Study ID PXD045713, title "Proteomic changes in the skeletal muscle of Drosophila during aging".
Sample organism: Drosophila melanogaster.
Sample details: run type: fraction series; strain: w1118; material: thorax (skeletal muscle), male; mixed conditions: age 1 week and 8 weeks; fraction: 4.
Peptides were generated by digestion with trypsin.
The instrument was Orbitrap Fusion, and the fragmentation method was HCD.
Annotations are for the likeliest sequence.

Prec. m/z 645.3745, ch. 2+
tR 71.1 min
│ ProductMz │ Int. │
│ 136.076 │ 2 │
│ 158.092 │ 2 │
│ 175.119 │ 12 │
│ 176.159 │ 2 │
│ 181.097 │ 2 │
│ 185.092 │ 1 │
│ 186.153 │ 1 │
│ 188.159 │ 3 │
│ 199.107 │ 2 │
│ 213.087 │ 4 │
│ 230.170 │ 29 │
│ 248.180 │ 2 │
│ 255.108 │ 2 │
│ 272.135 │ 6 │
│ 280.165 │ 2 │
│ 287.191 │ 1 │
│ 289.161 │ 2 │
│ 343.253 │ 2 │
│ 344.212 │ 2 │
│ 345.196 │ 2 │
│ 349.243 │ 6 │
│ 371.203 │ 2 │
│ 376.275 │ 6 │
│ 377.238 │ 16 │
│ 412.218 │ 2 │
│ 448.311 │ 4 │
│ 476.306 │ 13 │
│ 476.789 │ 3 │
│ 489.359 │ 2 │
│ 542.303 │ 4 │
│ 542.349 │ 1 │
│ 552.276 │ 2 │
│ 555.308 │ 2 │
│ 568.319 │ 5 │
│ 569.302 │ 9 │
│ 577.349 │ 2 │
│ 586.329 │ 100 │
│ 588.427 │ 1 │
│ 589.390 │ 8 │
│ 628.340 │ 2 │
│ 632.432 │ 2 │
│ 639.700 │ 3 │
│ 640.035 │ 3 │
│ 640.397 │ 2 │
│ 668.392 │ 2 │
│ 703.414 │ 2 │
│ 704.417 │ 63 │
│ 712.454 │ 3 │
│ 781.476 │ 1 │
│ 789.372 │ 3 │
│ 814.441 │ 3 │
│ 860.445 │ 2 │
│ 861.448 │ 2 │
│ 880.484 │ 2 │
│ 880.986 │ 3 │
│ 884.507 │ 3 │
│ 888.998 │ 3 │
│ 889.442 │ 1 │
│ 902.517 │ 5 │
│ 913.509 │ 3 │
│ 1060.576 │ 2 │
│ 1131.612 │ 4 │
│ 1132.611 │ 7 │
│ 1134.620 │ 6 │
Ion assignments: y5 586.329, b4 704.417, cleaved tag 230.170, b1 377.238, b2 476.306, y1 175.119, y5-17 569.302, b3 589.390, a1 349.243, y2-17 272.135, y5-18 568.319, b6 902.517, internal-DP 213.087, a2 448.311, y8 913.509, b6-18 884.507, y7 814.441, y3-17 371.203, internal-PT-18 181.097, y1-17 158.092, internal-PT 199.107, y2 289.161, internal-PTVN 412.218, internal-DP-28 185.092
Sequence: [+229.1629]-FVLDPTVNR [very high, 99%]
Molecular formula: C56[13C]4H97N14[15N]O16; Precursor mass error: +0.2 ppm; Cleavages seen: 7 of 8